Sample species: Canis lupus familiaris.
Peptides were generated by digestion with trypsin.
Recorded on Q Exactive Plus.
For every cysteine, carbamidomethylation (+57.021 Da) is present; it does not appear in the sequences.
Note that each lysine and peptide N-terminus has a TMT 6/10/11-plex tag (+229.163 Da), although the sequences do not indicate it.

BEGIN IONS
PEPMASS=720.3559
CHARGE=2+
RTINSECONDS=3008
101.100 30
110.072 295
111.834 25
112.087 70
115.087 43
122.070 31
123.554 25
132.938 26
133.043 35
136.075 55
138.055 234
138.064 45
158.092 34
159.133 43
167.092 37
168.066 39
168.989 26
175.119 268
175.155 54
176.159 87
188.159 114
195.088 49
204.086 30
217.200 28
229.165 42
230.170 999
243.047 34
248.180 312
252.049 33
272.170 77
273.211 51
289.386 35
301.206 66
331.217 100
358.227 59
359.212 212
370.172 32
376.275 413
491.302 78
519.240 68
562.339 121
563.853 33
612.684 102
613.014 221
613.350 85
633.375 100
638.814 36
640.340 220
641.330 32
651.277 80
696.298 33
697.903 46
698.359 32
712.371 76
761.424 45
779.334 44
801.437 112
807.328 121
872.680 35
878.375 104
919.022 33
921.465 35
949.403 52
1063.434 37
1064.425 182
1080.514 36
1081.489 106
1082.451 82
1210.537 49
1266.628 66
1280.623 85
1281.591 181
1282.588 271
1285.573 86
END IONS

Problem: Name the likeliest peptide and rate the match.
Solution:
  ECCQAADK	99%

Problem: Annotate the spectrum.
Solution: 133.04 -> imm. C(cam), 230.17 -> cleaved tag, 331.22 -> a(1), 359.21 -> b(1), 376.28 -> y(1), 491.30 -> y(2), 519.24 -> b(2), 562.34 -> y(3), 633.38 -> y(4), 651.28 -> a(3), 761.42 -> y(5), 779.33 -> a(4), 807.33 -> b(4), 878.38 -> b(5), 921.47 -> y(6), 949.40 -> b(6), 1064.43 -> b(7), 1081.49 -> y(7)

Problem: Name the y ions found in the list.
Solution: y1, y2, y3, y4, y5, y6 and y7.